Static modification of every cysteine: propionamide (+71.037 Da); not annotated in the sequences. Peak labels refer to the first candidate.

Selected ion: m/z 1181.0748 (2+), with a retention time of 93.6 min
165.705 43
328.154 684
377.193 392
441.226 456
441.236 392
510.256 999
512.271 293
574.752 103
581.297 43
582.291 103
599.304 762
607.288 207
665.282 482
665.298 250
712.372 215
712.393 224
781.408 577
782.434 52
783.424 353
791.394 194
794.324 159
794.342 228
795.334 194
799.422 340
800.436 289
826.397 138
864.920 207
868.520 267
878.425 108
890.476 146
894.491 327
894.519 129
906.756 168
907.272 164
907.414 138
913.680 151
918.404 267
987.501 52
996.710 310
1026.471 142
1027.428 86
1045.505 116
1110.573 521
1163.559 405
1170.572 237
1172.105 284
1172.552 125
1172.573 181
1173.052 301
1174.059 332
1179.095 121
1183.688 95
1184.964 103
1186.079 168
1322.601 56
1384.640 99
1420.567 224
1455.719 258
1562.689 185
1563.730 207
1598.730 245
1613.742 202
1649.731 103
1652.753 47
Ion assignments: 510.256 [b(5)-H2O+], 599.304 [b(6)+], 328.154 [b(3)+], 781.408 [b(8)-H2O+], 441.236 [b(4)+], 799.422 [b(8)+], 894.491 [b(9)-H2O+], 1173.052 [parent-NH3++ M+1], 665.298 [y(5)+], 794.342 [y(6)+], 712.393 [b(7)+], 1026.471 [y(8)-H2O+], 907.414 [y(7)+], 1172.552 [parent-NH3++], 1649.731 [y(13)+], 581.297 [b(6)-H2O+]
Plausible peptides:
#1 (fo)-DALLSALSIQNYHLECNETK 40%
#2 something unlisted 60%
Precursor neutral mass: 2360.135 Da

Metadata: Source species: Homo sapiens. The sample: material: cerebral cortex; clinical group: chronic traumatic encephalopathy; extract: sarkosyl-insoluble fraction. Protease used: trypsin. Analysis was carried out on timsTOF Pro.